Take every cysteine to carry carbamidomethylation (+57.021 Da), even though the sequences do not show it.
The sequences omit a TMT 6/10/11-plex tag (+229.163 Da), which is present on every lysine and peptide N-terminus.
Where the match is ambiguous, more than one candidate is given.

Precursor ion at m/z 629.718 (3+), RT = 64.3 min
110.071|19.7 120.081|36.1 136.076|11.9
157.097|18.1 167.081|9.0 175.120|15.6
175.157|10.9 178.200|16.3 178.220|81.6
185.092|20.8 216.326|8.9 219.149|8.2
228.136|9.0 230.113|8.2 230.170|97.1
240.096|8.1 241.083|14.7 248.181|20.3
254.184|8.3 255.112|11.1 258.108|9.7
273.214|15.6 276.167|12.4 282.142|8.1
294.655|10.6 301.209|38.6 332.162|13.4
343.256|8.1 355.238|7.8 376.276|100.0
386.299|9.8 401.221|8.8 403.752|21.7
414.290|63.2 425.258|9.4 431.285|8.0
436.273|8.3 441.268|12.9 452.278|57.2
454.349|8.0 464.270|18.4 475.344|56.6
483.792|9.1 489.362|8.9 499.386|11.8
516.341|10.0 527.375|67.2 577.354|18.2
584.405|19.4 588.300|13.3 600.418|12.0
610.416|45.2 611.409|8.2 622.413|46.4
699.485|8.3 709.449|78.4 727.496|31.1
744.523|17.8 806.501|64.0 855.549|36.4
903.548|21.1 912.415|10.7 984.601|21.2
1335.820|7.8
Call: ALLTVQEPPSFVK (confidence 99%)
Elemental formula: C83[13C]8H149N17[15N]2O23; Monoisotopic mass: 1886.1283 Da; Backbone bonds with an ion: 11 of 12; Source protein: Titin (Ttn, A2ASS6); Protein positions: 6773-6785; Residues whose order the peaks leave open: T4-V5
Annotation:
110.071|19.7(?) 120.081|36.1(imm(F)) 136.076|11.9(?)
157.097|18.1(internal PS-CO) 167.081|9.0(internal PS-H2O) 175.120|15.6(?)
175.157|10.9(?) 178.200|16.3(?) 178.220|81.6(?)
185.092|20.8(internal PS) 216.326|8.9(?) 219.149|8.2(?)
228.136|9.0(internal VQ) 230.113|8.2(internal QE-CO) 230.170|97.1(whole tag)
240.096|8.1(internal QE-H2O) 241.083|14.7(?) 248.181|20.3(?)
254.184|8.3(?) 255.112|11.1(?) 258.108|9.7(internal QE)
273.214|15.6(a1) 276.167|12.4(?) 282.142|8.1(?)
294.655|10.6(?) 301.209|38.6(b1) 332.162|13.4(internal PSF)
343.256|8.1(?) 355.238|7.8(?) 376.276|100.0(y1)
386.299|9.8(a2) 401.221|8.8(?) 403.752|21.7(y5++)
414.290|63.2(b2) 425.258|9.4(?) 431.285|8.0(?)
436.273|8.3(?) 441.268|12.9(?) 452.278|57.2(y6++)
454.349|8.0(?) 464.270|18.4(?) 475.344|56.6(y2)
483.792|9.1(?) 489.362|8.9(?) 499.386|11.8(a3)
516.341|10.0(?) 527.375|67.2(b3) 577.354|18.2(?)
584.405|19.4(?) 588.300|13.3(?) 600.418|12.0(?)
610.416|45.2(b4-H2O) 611.409|8.2(?) 622.413|46.4(y3)
699.485|8.3(?) 709.449|78.4(y4) 727.496|31.1(b5)
744.523|17.8(?) 806.501|64.0(y5) 855.549|36.4(b6)
903.548|21.1(y6) 912.415|10.7(?) 984.601|21.2(b7)
1335.820|7.8(?)

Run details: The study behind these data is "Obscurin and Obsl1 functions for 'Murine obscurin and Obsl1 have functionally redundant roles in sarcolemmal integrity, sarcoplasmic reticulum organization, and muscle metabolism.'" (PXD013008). Source organism: Mus musculus. Proteolysis was carried out with trypsin. Precursors were fragmented using HCD; instrument: LTQ Orbitrap Elite.